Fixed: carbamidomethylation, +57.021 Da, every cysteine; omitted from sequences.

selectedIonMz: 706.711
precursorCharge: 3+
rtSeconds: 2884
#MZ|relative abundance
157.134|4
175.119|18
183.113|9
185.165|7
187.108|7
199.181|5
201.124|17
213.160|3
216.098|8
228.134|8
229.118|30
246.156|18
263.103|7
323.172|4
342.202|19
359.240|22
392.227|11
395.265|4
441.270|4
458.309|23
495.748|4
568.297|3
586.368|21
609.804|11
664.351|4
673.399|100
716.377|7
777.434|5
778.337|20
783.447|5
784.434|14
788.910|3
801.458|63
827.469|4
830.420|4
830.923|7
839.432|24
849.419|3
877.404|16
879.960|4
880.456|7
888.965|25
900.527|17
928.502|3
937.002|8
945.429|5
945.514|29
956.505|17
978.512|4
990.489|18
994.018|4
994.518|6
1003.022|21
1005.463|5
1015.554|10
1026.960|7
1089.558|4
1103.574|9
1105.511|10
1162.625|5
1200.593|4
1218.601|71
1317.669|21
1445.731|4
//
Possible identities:
  LDLVTREEFDVQSQVLAR | 99%
Modified residues: none; Chemical formula: C92H152N26O31
Fragment ions:
- 175.119: y1
- 185.165: LV-CO internal
- 201.124: a2
- 213.160: LV internal
- 216.098: QS internal
- 228.134: VQ internal
- 229.118: b2
- 246.156: y2
- 263.103: FD internal
- 342.202: b3
- 359.240: y3
- 392.227: y7-H2O++
- 441.270: b4
- 458.309: y4
- 586.368: y5
- 609.804: b10++
- 673.399: y6
- 783.447: y7-H2O
- 784.434: y7-NH3
- 788.910: y13++
- 801.458: y7
- 827.469: b7
- 830.420: y14-H2O++
- 830.923: y14-H2O++ 13C
- 839.432: y14++
- 879.960: y15-H2O++
- 880.456: b15++
- 888.965: y15++
- 900.527: y8
- 945.514: y16++
- 956.505: b8
- 994.018: y17-H2O++
- 994.518: y17-H2O++ 13C
- 1003.022: y17++
- 1015.554: y9
- 1103.574: b9
- 1162.625: y10
- 1200.593: b10-H2O
- 1218.601: b10
- 1317.669: b11
- 1445.731: b12

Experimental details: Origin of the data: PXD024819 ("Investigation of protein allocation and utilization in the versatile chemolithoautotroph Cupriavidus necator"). Sample organism: Cupriavidus necator H16. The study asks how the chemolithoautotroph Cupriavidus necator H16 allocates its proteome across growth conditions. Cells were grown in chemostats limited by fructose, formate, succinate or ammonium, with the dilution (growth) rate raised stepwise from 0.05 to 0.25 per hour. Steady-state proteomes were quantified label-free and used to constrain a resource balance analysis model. Sample details: strain: H16 (DSM 428); genome: GCA_000009285.2; material: whole cells; setting: chemostat steady state; medium: minimal medium, ammonium limitation (fructose carbon source); dilution rate: 0.25 per hour. Proteins were digested with trypsin. Mass spectrometer: Q Exactive HF. Fragmentation method: HCD.